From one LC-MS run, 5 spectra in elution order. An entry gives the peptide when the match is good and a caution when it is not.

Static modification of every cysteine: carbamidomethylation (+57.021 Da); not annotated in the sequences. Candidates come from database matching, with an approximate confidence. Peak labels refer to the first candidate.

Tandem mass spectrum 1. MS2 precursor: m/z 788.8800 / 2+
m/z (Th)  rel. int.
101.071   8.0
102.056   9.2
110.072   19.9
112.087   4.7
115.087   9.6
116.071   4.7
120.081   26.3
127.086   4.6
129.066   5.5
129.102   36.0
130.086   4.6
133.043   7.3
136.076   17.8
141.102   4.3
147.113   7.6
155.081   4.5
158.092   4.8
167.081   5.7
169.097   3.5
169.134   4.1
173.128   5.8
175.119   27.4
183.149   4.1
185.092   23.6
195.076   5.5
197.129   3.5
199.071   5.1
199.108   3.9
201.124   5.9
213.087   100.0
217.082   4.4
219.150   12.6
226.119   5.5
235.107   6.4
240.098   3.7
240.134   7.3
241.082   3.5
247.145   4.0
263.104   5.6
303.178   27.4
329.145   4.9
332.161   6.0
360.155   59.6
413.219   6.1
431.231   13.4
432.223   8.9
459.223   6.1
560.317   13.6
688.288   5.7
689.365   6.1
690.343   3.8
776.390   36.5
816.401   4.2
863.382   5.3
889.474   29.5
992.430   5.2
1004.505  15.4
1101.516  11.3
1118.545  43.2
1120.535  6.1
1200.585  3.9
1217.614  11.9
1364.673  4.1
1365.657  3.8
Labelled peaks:
175.12 y1+ +R
303.18 y2+ +Q
432.22 y3+ +E
560.32 y4+ +K
776.39 y6+ +SE
889.47 y7+ +I
1004.51 y8+ +D
1118.55 y9+ +N
1217.61 y10+ +V
1364.67 y11+ +F
213.09 b2+ +PD
360.16 b3+ +F
459.22 b4+ +V
688.29 b6+ +ND
158.09 y1-NH3+
1101.52 y9-NH3+
1200.59 y10-NH3+
195.08 b2-H2O+
185.09 a2+
332.16 a3+
431.23 a4+
173.13 int IS-CO
199.07 int SE-H2O
201.12 int IS
217.08 int SE
219.15 int FV-CO
235.11 int DF-CO
247.15 int FV
263.10 int DF
329.15 int VND
101.07 imm Q
102.06 imm E
112.09 imm R-NH3
120.08 imm F
First choice: PDFVNDISEKEQR
Est. probability: 0.90
Next best: nothing close

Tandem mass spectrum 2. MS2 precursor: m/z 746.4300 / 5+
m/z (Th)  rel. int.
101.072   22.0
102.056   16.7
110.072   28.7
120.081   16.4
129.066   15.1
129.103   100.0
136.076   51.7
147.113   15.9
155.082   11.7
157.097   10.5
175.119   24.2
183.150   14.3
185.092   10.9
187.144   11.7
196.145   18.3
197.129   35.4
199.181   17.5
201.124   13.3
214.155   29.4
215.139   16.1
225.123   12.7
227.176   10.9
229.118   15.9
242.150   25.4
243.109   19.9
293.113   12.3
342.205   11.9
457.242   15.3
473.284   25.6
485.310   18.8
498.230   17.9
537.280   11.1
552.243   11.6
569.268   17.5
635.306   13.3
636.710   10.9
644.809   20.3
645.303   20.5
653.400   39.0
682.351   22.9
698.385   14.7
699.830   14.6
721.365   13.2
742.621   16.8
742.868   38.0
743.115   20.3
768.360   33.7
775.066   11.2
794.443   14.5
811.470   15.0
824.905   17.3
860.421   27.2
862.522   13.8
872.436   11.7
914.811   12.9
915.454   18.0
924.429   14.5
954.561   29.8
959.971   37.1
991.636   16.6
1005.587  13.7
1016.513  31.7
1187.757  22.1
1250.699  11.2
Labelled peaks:
147.11 y1+ +K
485.31 y4+ +PIQ
653.40 y6+ +PA
991.64 y9+ +PIK
1187.76 y11+ +PV
862.52 y16++
954.56 y18++ +PS
636.71 y18+++
215.14 b2+ +LT
457.24 b4+ +NQ
698.39 b6+ +IQ
811.47 b7+ +I
129.10 y1-H2O+
197.13 b2-H2O+
794.44 b7-NH3+
187.14 a2+
498.23 int PGTNQ
537.28 int PSSHK
569.27 int PGTNQA
101.07 imm Q
110.07 imm H
First choice: LTNQIQIIPGTNQAIITPSPSSHKPVPIKPAPIQK isolated at M+1
Est. probability: 0.35
Next best: LTNQIQIIPGTN(deam)QAIITPSPSSHKPVPIKPAPIQK (prob. 0.35); LTNQIQIIPGTNQ(deam)AIITPSPSSHKPVPIKPAPIQK (prob. 0.20)

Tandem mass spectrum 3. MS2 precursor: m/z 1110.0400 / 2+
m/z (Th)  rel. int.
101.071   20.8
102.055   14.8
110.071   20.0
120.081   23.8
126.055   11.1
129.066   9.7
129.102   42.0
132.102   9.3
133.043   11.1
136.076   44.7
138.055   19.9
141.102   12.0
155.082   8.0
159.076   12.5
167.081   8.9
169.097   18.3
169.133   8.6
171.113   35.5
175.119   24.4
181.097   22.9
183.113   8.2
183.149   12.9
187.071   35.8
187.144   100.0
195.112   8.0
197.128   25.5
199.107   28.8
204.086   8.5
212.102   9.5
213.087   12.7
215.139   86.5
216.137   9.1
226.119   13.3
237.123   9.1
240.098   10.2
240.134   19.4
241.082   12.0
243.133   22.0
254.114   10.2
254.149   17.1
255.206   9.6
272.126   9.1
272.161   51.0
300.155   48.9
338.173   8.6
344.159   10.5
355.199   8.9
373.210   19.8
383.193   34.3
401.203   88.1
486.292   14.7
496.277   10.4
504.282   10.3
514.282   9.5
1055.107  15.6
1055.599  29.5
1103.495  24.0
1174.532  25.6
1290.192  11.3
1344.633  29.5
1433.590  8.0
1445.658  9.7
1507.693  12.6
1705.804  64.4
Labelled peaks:
132.10 y1+ +L
1103.50 y9+
1174.53 y10+ +A
1344.63 y12+ +GL
1507.69 y13+ +Y
1705.80 y15+ +PT
215.14 b2+ +TL
272.16 b3+ +G
401.20 b4+ +E
514.28 b5+ +I
243.13 y2-H2O+
197.13 b2-H2O+
254.15 b3-H2O+
383.19 b4-H2O+
496.28 b5-H2O+
187.14 a2+
373.21 a4+
486.29 a5+
129.07 int AG
159.08 int GE-CO
171.11 int LG
181.10 int PT-H2O
187.07 int GE
199.11 int PT
300.16 int LGE
101.07 imm Q
102.06 imm E
136.08 imm Y
First choice: TLGEIPTYGLAGNREEQEEL
Est. probability: 0.90
Next best: nothing close

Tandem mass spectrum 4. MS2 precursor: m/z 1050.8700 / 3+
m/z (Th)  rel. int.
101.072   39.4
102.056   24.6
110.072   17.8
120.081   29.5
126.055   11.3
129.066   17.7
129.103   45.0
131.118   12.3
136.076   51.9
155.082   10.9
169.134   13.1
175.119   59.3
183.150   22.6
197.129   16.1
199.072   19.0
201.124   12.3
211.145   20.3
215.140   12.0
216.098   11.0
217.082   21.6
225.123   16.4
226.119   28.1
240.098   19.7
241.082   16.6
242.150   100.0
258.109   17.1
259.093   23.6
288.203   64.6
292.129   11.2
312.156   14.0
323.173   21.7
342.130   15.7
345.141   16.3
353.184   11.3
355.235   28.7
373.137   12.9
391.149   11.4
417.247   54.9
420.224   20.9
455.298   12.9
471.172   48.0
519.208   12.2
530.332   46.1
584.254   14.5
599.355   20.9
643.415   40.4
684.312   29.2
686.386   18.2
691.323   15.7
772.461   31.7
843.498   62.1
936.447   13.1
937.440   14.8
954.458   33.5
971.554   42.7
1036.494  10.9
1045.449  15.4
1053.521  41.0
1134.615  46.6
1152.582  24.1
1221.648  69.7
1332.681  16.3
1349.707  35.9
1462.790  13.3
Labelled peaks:
175.12 y1+ +R
288.20 y2+ +L
417.25 y3+ +E
530.33 y4+ +I
643.42 y5+ +I
772.46 y6+ +E
843.50 y7+ +A
971.55 y8+ +Q
1134.62 y9+ +Y
1221.65 y10+ +S
1349.71 y11+ +Q
1462.79 y12+ +L
1332.68 y11-NH3+
342.13 b3-NH3+
471.17 b4-NH3+
584.25 b5-NH3+
954.46 b8-NH3+
1053.52 b9-NH3+
1152.58 b10-NH3+
101.07 a1+
199.07 int SE-H2O
216.10 int QS
217.08 int SE
240.10 int EQ-H2O
241.08 int EE-H2O
242.15 int QL
258.11 int EQ
259.09 int EE
292.13 int YQ
345.14 int SEQ
391.15 int SSSE
455.30 int KQVV
102.06 imm E
136.08 imm Y
First choice: QTEELNKQVVSSSEQLQSYQAEIIELR isolated at M+1
Est. probability: 0.75
Next best: Q(deam)TEELNKQVVSSSEQLQSYQAEIIELR (prob. 0.05); something else (prob. 0.20)
Either deamidation, or the instrument picked a heavier isotope.

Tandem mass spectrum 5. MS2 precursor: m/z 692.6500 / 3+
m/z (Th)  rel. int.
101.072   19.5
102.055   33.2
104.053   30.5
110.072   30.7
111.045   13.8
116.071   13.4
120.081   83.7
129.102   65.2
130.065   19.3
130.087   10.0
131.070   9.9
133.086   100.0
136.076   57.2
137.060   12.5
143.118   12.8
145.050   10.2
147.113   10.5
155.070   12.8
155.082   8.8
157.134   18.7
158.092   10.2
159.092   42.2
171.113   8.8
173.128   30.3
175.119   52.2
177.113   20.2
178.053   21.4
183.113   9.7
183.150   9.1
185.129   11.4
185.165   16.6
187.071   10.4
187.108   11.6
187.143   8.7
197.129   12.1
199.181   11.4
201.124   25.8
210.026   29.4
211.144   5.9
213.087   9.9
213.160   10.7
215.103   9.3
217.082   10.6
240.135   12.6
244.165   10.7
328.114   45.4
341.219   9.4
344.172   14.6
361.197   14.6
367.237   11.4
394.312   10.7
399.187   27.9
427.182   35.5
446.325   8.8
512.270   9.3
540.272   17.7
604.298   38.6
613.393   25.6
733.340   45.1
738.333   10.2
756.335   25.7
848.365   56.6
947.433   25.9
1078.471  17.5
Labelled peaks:
175.12 y1+ +R
361.20 y2+ +W
604.30 y4+ +GW
733.34 y5+ +E
848.37 y6+ +D
947.43 y7+ +V
1078.47 y8+ +M
213.09 b2+ +PD
328.11 b3+ +D
427.18 b4+ +V
540.27 b5+ +I
756.34 b7+ +TD
158.09 y1-NH3+
344.17 y2-NH3+
738.33 b7-H2O+
399.19 a4+
512.27 a5+
102.06 imm E
104.05 imm M
159.09 imm W
First choice: PDDVITDIEMVDEGWWR
Est. probability: 0.99
Next best: nothing close

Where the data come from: Material from Homo sapiens was analysed. Conditions of this sample: material: peripheral blood mononuclear cells; treatment: untreated control; extract: nuclear proteins; method: Q Exactive LC-MS/MS. Fragmentation technique: HCD.